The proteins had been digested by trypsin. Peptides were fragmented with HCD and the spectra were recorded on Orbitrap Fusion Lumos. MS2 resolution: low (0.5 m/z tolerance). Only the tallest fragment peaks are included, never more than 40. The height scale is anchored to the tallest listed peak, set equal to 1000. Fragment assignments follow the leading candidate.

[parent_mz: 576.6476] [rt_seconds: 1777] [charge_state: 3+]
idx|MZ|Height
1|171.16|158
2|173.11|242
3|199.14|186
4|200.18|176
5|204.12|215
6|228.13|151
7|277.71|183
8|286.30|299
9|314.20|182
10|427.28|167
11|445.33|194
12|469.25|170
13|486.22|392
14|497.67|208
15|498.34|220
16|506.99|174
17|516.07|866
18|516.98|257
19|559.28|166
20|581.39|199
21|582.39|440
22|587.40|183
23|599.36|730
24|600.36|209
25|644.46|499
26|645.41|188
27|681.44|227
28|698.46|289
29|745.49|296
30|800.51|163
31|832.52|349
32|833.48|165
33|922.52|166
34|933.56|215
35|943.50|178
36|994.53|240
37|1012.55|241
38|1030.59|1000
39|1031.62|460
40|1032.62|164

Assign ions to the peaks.
b2 = 173.11; y2 = 204.12; y3-NH3 = 286.30; y5-H2O = 427.28; y5 = 445.33; b5-NH3 = 469.25; b5 = 486.22; y6-H2O = 498.34; y12-H2O^2 = 506.99; y12^2 = 516.07; b6-H2O = 581.39; b6-NH3 = 582.39; y7 = 587.40; b6 = 599.36; b6+i = 600.36; y8 = 644.46; y8+i = 645.41; b7-NH3 = 681.44; b7 = 698.46; y9 = 745.49; y10 = 832.52; y10+i = 833.48; y11 = 933.56; y12-H2O = 1012.55; y12 = 1030.59; y12+i = 1031.62

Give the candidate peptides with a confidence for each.
TAAQNIVPTSTGAAAAVGK (firm)

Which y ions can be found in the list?
y2, y5, y7, y8, y9, y10, y11 and y12.

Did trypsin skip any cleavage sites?
None present.

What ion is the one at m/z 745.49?
At m/z 745.49: y9, corresponding to the last 9 residues (TGAAAAVGK), charge 1+.

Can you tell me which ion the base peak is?
That peak, m/z 1030.59, is y12: the last 12 residues (PTSTGAAAAVGK), charge 1+.